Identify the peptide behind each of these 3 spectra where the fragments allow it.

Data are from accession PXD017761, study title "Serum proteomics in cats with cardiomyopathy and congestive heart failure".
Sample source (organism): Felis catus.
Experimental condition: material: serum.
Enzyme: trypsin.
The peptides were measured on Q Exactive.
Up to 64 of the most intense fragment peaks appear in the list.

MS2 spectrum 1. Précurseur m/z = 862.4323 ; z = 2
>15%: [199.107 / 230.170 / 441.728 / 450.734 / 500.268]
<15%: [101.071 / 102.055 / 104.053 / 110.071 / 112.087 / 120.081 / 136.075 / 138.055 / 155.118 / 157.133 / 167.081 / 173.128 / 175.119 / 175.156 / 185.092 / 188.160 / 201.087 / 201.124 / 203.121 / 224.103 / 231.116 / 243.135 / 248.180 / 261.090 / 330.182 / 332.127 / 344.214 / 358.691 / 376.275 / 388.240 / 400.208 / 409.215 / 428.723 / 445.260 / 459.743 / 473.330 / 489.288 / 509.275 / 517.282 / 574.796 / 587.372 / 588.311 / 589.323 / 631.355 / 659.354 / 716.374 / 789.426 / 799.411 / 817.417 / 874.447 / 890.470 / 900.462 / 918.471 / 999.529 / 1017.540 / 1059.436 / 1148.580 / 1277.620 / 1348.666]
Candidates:
  [+229.1629]-GTEAAGTTVMEAIP[+15.9949]M (prob. 0.65)
  [+229.1629]-GTEAAGTTVMEAIPM[+15.9949] (prob. 0.25)
The fragments leave the site open.
Protein match: Serpin domain-containing protein (SERPINA4, A0ABI7Y024) | Location: 435-449 | Taxon: Felis catus | Observed mass: 1722.850 Da
Fragment matches for the first candidate: 388.240 is b2, 517.282 is b3, 588.311 is b4, 659.354 is b5, 716.374 is b6, 817.417 is b7, 918.471 is b8, 1017.540 is b9, 1148.580 is b10, 1277.620 is b11, 1348.666 is b12, 799.411 is b7-H2O, 900.462 is b8-H2O, 999.529 is b9-H2O, 489.288 is a3, 789.426 is a7, 890.470 is a8, 332.127 is int. MEA, 102.055 is immonium E, 104.053 is immonium M, 230.170 is tag ion

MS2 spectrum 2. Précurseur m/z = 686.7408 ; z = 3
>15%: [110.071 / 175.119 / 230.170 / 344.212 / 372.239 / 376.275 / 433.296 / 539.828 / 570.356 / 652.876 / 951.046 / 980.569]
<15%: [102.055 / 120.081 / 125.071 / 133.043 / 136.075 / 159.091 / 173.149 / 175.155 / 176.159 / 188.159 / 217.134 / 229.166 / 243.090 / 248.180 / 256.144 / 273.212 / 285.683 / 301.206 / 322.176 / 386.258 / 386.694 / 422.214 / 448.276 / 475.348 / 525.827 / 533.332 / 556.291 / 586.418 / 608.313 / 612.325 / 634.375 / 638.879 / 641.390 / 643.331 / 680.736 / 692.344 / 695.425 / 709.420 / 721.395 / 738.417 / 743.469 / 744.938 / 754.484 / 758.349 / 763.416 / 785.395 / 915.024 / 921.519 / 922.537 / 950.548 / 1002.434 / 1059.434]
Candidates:
  [+229.1629]-AFC[+57.0215]LK[+229.1629]PEIAHGK[+229.1629] (prob. 0.75)
Observed mass: 2057.201 Da
Fragment matches: 376.275 is y1, 433.296 is y2, 570.356 is y3, 285.683 is y3^2, 641.390 is y4, 754.484 is y5, 980.569 is y7, 301.206 is b1, 448.276 is b2, 608.313 is b3, 721.395 is b4, 539.828 is b5^2, 652.876 is b7^2, 709.420 is b8^2, 744.938 is b9^2, 273.212 is a1, 680.736 is precursor-H2O^3, 102.055 is immonium E, 110.071 is immonium H, 120.081 is immonium F, 133.043 is immonium C(cam), 230.170 is tag ion

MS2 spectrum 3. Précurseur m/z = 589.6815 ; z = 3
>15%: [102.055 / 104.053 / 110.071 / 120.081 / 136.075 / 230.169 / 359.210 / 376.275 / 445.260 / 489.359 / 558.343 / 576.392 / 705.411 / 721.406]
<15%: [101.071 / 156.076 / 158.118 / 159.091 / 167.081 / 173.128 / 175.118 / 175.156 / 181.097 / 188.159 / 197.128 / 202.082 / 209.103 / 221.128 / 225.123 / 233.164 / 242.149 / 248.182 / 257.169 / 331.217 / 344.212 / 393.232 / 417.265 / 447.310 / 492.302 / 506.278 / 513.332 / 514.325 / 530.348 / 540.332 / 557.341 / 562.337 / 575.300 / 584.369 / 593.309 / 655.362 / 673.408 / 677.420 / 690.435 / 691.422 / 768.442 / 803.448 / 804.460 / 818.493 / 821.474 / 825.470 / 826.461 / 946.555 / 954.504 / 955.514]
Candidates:
  [+229.1629]-NTLFLQMNSLK[+229.1629] (prob. 0.75)
Observed mass: 1766.023 Da
Fragment matches: 376.275 is y1, 489.359 is y2, 576.392 is y3, 690.435 is y4, 821.474 is y5, 344.212 is b1, 445.260 is b2, 558.343 is b3, 705.411 is b4, 818.493 is b5, 946.555 is b6, 673.408 is y4-NH3, 540.332 is b3-H2O, 417.265 is a2, 530.348 is a3, 677.420 is a4, 202.082 is int. NS, 242.149 is int. LQ, 101.071 is immonium Q, 104.053 is immonium M, 120.081 is immonium F, 230.169 is tag ion